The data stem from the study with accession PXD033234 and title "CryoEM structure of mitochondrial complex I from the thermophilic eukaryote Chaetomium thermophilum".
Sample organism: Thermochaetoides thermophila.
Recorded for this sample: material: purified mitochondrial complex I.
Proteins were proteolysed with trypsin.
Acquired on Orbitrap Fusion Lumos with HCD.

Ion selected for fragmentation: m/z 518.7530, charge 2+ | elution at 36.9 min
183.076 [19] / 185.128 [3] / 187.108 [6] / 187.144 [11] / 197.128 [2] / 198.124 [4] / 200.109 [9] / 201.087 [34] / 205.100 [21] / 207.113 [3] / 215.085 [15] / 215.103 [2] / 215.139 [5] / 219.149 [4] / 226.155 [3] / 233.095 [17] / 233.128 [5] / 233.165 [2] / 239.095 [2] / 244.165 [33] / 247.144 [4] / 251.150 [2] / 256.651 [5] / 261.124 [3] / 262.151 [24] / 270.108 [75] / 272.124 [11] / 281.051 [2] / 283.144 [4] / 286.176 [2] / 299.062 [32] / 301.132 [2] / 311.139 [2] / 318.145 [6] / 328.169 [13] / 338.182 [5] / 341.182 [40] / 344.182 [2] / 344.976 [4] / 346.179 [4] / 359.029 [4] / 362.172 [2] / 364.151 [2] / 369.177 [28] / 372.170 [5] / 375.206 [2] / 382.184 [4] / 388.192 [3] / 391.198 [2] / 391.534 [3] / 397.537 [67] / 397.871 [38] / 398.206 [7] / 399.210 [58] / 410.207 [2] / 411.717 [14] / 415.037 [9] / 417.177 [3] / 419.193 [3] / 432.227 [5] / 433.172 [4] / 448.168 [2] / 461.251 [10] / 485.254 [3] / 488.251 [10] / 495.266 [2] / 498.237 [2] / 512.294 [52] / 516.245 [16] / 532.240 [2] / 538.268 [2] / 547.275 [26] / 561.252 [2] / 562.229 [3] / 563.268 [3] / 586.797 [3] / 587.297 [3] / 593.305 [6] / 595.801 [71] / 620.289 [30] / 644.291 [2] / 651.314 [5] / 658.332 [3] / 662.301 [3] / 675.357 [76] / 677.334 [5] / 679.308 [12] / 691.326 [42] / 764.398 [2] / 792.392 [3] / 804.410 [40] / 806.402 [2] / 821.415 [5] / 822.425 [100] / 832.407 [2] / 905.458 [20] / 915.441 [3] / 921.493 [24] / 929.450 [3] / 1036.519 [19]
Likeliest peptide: MTLAGMGMPK 0.99
Formula: C43H77N11O12S3
Monoisotopic mass: 1035.4915 Da
Bonds covered: 8 of 9
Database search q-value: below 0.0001
Identified fragments: 244.165 (y2), 375.206 (y3), 432.227 (y4), 563.268 (y5), 620.289 (y6), 691.326 (y7), 804.410 (y8), 905.458 (y9), 233.095 (b2), 346.179 (b3), 662.301 (b7), 226.155 (y2-H2O), 215.085 (b2-H2O), 328.169 (b3-H2O), 399.210 (b4-H2O), 644.291 (b7-H2O), 205.100 (a2), 286.176 (TLA internal)